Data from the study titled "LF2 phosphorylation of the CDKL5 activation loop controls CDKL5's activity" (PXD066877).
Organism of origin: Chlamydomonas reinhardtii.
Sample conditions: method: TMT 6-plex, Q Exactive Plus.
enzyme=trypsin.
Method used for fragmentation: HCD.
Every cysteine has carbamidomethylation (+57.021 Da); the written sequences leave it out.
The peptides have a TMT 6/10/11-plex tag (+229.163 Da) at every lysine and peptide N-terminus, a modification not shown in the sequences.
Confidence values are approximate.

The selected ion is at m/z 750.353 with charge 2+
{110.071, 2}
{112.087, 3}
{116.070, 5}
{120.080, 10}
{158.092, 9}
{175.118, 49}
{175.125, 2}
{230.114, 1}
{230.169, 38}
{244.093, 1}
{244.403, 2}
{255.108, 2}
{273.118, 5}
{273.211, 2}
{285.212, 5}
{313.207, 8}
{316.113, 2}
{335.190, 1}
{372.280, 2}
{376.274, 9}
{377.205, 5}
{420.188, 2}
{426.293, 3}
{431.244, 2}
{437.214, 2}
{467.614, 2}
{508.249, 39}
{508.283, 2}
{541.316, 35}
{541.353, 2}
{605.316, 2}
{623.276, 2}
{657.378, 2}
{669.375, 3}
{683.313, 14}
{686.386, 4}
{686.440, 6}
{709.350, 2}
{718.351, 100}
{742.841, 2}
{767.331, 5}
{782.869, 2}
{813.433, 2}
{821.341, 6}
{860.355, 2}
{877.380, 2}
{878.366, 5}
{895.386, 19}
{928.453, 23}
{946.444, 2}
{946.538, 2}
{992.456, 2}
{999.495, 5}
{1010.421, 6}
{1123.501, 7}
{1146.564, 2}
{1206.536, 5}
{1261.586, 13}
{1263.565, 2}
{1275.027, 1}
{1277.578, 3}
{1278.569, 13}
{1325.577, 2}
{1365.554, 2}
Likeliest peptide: M[Oxidation]LDQGSDAFDR
Reliability: 0.99
Other candidates: none close
Chemical formula: C59[13C]4H99N16[15N]O23S; Monoisotopic mass: 1498.6925 Da; Bond coverage: 8 of 10; Protein match: Cyclic nucleotide-binding domain-containing protein (CHLRE_02g093850v5, A0A2K3E1G8); Location: 1-11; Observed mass: 1498.691 Da
What each peak is:
  112.087 imm(R-NH3)
  120.080 imm(F)
  158.092 y_1-NH3
  175.118 y_1
  230.169 cleaved tag
  273.118 y_2-NH3
  377.205 b_1
  420.188 y_3-NH3
  426.293 b_2-CH4SO
  437.214 y_3
  508.249 y_4
  541.316 b_3-CH4SO
  605.316 b_3
  623.276 y_5
  669.375 b_4-CH4SO
  718.351 parent-CH4SO 2+
  767.331 y_7
  813.433 b_6-CH4SO
  877.380 y_8-H2O
  878.366 y_8-NH3
  895.386 y_8
  928.453 b_7-CH4SO
  992.456 b_7
  999.495 b_8-CH4SO
  1010.421 y_9
  1123.501 y_10
  1146.564 b_9-CH4SO
  1261.586 b_10-CH4SO
  1325.577 b_10